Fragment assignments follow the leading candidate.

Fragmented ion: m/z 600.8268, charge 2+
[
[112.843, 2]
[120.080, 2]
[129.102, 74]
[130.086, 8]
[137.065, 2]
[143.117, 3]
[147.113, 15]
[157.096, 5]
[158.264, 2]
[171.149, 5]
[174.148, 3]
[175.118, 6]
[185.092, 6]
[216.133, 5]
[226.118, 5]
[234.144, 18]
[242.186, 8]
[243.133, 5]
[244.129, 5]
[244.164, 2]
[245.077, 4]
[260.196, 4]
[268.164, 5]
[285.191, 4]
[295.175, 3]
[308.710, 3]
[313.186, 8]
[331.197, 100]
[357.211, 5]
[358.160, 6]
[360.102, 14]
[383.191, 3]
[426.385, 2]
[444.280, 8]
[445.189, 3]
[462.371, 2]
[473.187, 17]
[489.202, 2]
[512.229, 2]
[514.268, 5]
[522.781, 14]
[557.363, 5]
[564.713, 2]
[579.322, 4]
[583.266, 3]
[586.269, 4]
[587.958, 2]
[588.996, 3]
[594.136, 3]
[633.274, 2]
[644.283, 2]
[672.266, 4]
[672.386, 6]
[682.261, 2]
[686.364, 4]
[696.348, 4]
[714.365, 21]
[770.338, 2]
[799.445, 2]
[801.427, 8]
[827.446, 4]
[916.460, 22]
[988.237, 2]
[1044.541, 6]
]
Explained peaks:
y1: 147.11
y2: 234.14
y3: 331.20
y4: 444.28
y5: 557.36
y6: 672.39
y7: 801.43
y8: 916.46
y9(2+): 522.78
b1: 157.10
b2: 285.19
b5: 644.28
y1-NH3: 130.09
y2-H2O: 216.13
y3-H2O: 313.19
y9-NH3(2+): 514.27
b2-NH3: 268.16
b3-NH3: 383.19
b4-NH3: 512.23
a1: 129.10
int. PS: 185.09
int. KD: 244.13
int. DE: 245.08
int. EDL: 358.16
int. DED: 360.10
int. DEDL: 473.19
Call: (carb)-LKDEDLLPSK (0.99)
Mods: carbamylation on the N-terminus | Mass error: -0.6 ppm | Backbone bonds with an ion: 9 of 9 | Protein: Leucine carboxyl methyltransferase 1 (LCMT1, Q9UIC8) | Residues: 108-117 | Neutral mass: 1199.639 Da | Order not shown by the fragments: none

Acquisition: Organism(s): Homo sapiens. Experimental condition: clinical group: histologically normal; time: adult; material: spinal cord; extract: basic reversed-phase peptide fractionation; method: basic reversed-phase fractionation, LTQ Orbitrap Elite; fraction: 23. The digestion used trypsin. Fragmentation = HCD.